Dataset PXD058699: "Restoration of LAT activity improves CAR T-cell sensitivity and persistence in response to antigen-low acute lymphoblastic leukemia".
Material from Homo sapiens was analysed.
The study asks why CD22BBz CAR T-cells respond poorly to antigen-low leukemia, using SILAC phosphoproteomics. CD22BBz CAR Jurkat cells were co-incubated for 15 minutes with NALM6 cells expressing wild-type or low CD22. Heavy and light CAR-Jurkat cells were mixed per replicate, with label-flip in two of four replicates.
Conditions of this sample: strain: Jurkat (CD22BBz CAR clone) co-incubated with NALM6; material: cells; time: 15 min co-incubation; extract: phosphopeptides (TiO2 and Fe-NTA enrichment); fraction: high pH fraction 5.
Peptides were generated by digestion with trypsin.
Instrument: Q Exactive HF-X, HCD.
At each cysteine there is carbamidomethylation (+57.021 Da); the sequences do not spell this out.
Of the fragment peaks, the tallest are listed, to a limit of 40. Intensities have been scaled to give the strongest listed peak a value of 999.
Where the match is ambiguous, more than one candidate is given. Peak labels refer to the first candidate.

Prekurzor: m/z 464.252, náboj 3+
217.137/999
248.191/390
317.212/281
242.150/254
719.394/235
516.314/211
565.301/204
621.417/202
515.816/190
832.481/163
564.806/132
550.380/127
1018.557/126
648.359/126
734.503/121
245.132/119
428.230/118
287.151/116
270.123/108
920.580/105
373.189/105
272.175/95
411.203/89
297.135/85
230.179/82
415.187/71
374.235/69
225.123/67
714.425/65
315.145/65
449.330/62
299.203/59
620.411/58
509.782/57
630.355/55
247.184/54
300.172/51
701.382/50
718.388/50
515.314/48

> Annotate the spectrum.
y2+ = 248.191, y3+ = 415.187, y5+ = 648.359, y6+ = 719.394, y7+ = 832.481, y8+ = 1018.557, y8++ = 509.782, y10++ = 630.355, b2+ = 245.132, b3+ = 373.189, y2-H2O+ = 230.179, y3-H3PO4+ = 317.212, y4-H3PO4+ = 449.330, y5-H3PO4+ = 550.380, y6-H3PO4+ = 621.417, y6-H2O+ = 701.382, y7-H3PO4+ = 734.503, y8-H3PO4+ = 920.580, y9-H2O++ = 564.806, y9-NH3++ = 565.301, a2+ = 217.137, int(LQ) = 242.150, int(WL-CO) = 272.175, int(QW-CO) = 287.151, int(WL) = 300.172, int(QW) = 315.145, int(LQW) = 428.230

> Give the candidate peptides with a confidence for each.
* MLQWLATK[Label:2H(4)]S[Phospho]PK[Label:2H(4)] (high)